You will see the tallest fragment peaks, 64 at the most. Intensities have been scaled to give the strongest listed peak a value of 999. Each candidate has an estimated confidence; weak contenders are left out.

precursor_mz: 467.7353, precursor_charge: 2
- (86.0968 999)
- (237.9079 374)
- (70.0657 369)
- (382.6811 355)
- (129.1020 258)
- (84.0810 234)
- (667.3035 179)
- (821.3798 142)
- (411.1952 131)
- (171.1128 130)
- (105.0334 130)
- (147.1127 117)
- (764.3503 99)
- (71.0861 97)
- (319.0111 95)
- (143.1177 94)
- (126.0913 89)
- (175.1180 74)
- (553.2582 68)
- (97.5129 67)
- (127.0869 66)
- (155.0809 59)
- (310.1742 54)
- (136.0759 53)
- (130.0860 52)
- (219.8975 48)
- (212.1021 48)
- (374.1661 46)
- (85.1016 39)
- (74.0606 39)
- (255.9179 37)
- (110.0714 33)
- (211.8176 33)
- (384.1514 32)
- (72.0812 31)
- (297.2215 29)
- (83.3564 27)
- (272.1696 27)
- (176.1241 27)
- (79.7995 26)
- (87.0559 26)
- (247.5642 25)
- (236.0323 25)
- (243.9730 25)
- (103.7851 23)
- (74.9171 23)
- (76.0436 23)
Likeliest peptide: LGPNDQYK - 99%
Formula: C41H63N11O14; Mass error: +0.5 ppm; Matched intensity: 71%; Protein: Cytochrome c oxidase subunit NDUFA4 (NDUFA4, O00483); Position in protein: 56-63; Species: Homo sapiens; Neutral mass: 933.456 Da; Residues the ladder does not order: D5-Q6
Interpreted peaks: imm(P) 70.0657, imm(K-NH3) 84.0810, imm(L/I) 86.0968, imm(N) 87.0559, internal GP-CO 127.0869, y1-H2O 129.1020, y1-NH3 130.0860, imm(Y) 136.0759, a2 143.1177, y1 147.1127, internal GP 155.0809, b2 171.1128, internal PN 212.1021, y2 310.1742, y6-NH3²⁺ 374.1661, y6²⁺ 382.6811, internal GPND 384.1514, y7²⁺ 411.1952, y4 553.2582, y5 667.3035, y6 764.3503, y7 821.3798

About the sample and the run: Organisms in this study: Homo sapiens and Mus musculus. The enzyme used for digestion was trypsin. Acquisition was done on Q Exactive.